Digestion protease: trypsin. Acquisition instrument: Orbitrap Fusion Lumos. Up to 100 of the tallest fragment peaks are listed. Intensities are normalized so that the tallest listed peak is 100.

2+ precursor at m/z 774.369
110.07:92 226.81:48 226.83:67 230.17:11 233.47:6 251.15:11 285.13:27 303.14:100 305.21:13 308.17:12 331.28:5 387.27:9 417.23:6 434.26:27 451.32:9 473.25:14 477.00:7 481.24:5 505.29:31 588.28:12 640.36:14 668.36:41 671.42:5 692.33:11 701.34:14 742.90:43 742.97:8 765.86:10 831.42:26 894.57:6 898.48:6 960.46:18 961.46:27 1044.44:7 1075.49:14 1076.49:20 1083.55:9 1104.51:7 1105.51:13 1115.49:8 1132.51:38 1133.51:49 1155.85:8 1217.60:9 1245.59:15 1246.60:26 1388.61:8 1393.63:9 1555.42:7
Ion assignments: 303.14: y2 | 473.25: y4 | 588.28: y5 | 434.26: b1 | 505.29: b2 | 668.36: b3 | 831.42: b4 | 960.46: b5 | 1075.49: b6 | 1132.51: b7 | 1245.59: b8 | 285.13: y2-H2O | 1115.49: b7-NH3 | 640.36: a3 | 1104.51: a7 | 1217.60: a8 | 765.86: p-NH3++ | 251.15: int IH | 308.17: int GIH | 110.07: immonium H | 305.21: tag ion | 1133.51: b7 isotope
Matches: {"[+304.2071]-EAYYEN[+0.9840]GIHF": "near certain"}
Modifications: a TMTpro tag on the N-terminus and deamidation on N6
Formula: C66[13C]7H99N13[15N]2O22
Calculated mass: 1546.7265 Da
Matched intensity: 60%
Protein match: Uncharacterized protein (Bd0885, Q6MPG9)
Species: Bdellovibrio bacteriovorus
Order not fixed by the main ion series: H9-F10